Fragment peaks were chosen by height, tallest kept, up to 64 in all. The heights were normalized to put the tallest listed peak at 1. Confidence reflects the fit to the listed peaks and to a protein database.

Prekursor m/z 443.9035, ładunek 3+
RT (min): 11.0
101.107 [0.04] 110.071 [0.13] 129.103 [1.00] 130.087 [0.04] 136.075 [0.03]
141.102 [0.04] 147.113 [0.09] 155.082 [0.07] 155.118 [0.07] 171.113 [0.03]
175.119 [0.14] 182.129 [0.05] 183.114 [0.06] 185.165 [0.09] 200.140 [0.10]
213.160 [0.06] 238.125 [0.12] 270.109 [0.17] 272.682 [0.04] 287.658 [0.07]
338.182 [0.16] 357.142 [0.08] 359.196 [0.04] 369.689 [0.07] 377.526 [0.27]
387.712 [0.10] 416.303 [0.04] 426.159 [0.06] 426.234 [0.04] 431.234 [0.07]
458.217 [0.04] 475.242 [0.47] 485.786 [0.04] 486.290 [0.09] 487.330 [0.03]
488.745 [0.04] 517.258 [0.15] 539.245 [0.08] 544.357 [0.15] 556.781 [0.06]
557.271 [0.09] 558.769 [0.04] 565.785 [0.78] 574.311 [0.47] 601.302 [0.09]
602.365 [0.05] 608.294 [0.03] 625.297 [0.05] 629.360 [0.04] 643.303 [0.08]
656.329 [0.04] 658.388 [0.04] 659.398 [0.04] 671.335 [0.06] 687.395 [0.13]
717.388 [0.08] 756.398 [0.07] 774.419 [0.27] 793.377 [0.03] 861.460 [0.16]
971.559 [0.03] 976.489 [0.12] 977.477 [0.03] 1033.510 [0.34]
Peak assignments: y10++ = 565.785, y3 = 475.242, y4 = 574.311, y9 = 1033.510, y10+++ = 377.526, internal-PGN(deam) = 270.109, y7 = 861.460, y2 = 338.182, y9++ = 517.258, y1 = 175.119, y5 = 687.395, immonium H = 110.071, y3++ = 238.125, y8 = 976.489, b2 = 200.140, internal-IV-CO = 185.165, y11++ = 601.302, y10-NH3++ = 557.271, internal-PGN(deam)S = 357.142, b7 = 643.303, b6-NH3 = 539.245, b8 = 756.398, y4++ = 287.658, y7++ = 431.234, internal-PG = 155.082, y10-H2O++ = 556.781, b2-NH3 = 183.114, internal-IV = 213.160, b2-H2O = 182.129, b7-H2O = 625.297, y8++ = 488.745, y3-NH3 = 458.217, a1 = 101.107, immonium Y = 136.075
Match: KAPGN(deam)SSIVHYR
Probability: 99%
PTMs: deamidation on N5
Precursor mass error: +3.7 ppm
Share of listed intensity explained: 64%
Species: Methanococcus maripaludis
Observed mass: 1328.689 Da
Order not fixed by the main ion series: none

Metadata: Species in the dataset: Nitratidesulfovibrio vulgaris str. Hildenborough and Methanococcus maripaludis S2. The sample: treatment: monoculture; material: whole cells; medium: CCMA medium, anaerobic, 37 °C; time: stationary phase. Digested with trypsin. Acquisition: HCD on Orbitrap Exploris 480.